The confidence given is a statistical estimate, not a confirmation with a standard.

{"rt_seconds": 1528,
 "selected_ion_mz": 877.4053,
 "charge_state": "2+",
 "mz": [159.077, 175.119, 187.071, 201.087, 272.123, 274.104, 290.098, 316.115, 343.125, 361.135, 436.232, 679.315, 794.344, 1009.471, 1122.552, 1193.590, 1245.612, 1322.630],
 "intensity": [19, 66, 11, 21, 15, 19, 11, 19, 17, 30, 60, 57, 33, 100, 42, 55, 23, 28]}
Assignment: ASSDAEALSKDQDFNR
ID confidence: 0.99
Other candidates: n/a
Mods: none
Elemental formula: C71H112N22O30
Precursor mass error: +2.6 ppm
Explained intensity: 96%
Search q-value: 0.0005
Species: Equus caballus
Precursor neutral mass: 1752.796 Da
Termini: one end was not made by the enzyme
Residues the ladder does not order: A1-S2, S3-D4, S9-K10, Q12-D13, F14-N15
What each peak is: 159.077 -> b2+, 175.119 -> y1+, 187.071 -> internal DA, 201.087 -> internal AE, 272.123 -> internal AEA, 274.104 -> internal SDA, 290.098 -> internal SSD, 316.115 -> internal DAE, 343.125 -> b4-H2O+, 361.135 -> b4+, 436.232 -> y3+, 679.315 -> y5+, 794.344 -> y6+, 1009.471 -> y8+, 1122.552 -> y9+, 1193.590 -> y10+, 1322.630 -> y11+

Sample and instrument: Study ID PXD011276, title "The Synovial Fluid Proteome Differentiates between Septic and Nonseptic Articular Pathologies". The sample analysed here came from Equus caballus. Sample conditions: material: synovial fluid; health: healthy; collection: post mortem, abattoir; extract: ProteoMiner low-abundance protein enrichment, on-bead tryptic digest. Protease for the digest: trypsin. Spectra from Q Exactive.